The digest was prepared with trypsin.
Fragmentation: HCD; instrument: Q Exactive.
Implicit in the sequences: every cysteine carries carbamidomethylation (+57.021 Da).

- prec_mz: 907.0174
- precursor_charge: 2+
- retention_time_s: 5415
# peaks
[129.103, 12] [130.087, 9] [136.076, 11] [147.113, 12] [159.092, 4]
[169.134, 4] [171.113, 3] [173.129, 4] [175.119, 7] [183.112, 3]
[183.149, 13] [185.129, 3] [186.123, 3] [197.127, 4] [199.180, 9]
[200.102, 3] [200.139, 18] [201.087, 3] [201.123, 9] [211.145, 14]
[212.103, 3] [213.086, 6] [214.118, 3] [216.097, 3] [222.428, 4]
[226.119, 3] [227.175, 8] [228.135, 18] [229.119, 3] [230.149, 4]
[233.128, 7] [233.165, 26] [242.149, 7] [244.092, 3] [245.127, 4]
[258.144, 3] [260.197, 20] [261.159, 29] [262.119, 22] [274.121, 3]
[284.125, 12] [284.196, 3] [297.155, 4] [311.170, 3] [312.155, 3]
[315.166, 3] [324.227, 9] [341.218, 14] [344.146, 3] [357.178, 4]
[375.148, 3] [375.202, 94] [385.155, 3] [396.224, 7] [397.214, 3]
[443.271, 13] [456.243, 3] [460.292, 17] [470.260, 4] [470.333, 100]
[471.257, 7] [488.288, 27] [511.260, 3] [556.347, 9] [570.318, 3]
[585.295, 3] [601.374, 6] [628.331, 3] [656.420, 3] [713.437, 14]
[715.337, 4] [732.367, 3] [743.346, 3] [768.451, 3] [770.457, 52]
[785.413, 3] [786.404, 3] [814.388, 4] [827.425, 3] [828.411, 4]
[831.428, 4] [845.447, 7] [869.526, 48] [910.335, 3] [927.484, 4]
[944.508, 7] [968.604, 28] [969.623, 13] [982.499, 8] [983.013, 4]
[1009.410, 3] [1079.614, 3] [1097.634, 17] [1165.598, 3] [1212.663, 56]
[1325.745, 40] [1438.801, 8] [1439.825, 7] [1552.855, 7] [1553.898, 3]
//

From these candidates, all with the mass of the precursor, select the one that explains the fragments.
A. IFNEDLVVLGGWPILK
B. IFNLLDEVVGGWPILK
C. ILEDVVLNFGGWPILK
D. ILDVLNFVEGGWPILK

B

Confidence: 99%
Peaks accounted for:
y1: 147.11
y2: 260.20
y4: 470.33
y5: 656.42
y6: 713.44
y7: 770.46
y8: 869.53
y9: 968.60
y10: 1097.63
y11: 1212.66
y12: 1325.75
y14: 1552.86
b2: 261.16
b3: 375.20
b4: 488.29
b5: 601.37
b7: 845.45
b8: 944.51
y1-H2O: 129.10
y1-NH3: 130.09
y10-H2O: 1079.61
b4-NH3: 471.26
b7-H2O: 827.43
b7-NH3: 828.41
b8-NH3: 927.48
a2: 233.17
a4: 460.29
internal-PI-CO: 183.15
internal-LL-CO: 199.18
internal-NL-CO: 200.14
internal-LD-CO: 201.12
internal-PI: 211.15
internal-VGG: 214.12
internal-LL: 227.18
internal-NL: 228.14
internal-LD: 229.12
internal-FN: 262.12
internal-PIL: 324.23
internal-NLL: 341.22
internal-DEV: 344.15
internal-NLLD: 456.24
imm. W: 159.09